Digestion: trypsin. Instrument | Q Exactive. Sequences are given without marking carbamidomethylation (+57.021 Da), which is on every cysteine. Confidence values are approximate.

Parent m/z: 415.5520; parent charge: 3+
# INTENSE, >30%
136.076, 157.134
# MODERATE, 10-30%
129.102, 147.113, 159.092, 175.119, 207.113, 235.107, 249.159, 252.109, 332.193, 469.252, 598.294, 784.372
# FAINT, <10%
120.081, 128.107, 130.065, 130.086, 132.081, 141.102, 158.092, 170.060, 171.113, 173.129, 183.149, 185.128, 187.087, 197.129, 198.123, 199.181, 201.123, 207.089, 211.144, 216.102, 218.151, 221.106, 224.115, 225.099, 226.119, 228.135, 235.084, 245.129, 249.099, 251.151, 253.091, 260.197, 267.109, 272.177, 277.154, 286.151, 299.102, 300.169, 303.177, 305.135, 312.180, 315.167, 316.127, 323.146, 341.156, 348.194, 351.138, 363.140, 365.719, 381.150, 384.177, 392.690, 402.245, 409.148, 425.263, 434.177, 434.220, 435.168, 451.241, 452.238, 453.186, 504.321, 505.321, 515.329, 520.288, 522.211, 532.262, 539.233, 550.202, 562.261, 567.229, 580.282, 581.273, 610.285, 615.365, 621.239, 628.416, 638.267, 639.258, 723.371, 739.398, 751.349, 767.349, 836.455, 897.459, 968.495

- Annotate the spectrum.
  147.113 y1 +K | 218.151 y2 +A | 332.193 y3 +N | 469.252 y4 +H | 598.294 y5 +E | 784.372 y6 +W | 392.690 y6^2 | 897.459 y7 +I | 968.495 y8 +A | 277.154 b2 +IY | 348.194 b3 +A | 129.102 y1-H2O | 130.086 y1-NH3 | 201.123 y2-NH3 | 315.167 y3-NH3 | 451.241 y4-H2O | 580.282 y5-H2O | 581.273 y5-NH3 | 767.349 y6-NH3 | 384.177 y6-NH3^2 | 249.159 a2 | 157.134 int(AI-CO) | 185.128 int(AI) | 207.113 int(YA-CO) | 224.115 int(HN-CO) | 235.107 int(YA) | 249.099 int(EH-H2O) | 252.109 int(HN) | 267.109 int(EH) | 272.177 int(IW-CO) | 300.169 int(IW) | 316.127 int(WE) | 323.146 int(HNA) | 363.140 int(EHN-H2O) | 381.150 int(EHN) | 453.186 int(WEH) | 567.229 int(WEHN) | 136.076 immonium Y | 159.092 immonium W

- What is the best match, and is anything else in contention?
  IYAIWEHNAK
Confidence: very strong
Alternative assignments: none in contention

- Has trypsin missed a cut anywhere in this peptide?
  No.

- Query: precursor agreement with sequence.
  The theoretical value, m/z 415.5523, yields a relative error of -0.6 ppm.

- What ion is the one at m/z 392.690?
  The peak at m/z 392.690 comes from y6^2, that is, the last 6 residues (WEHNAK), charge 2+.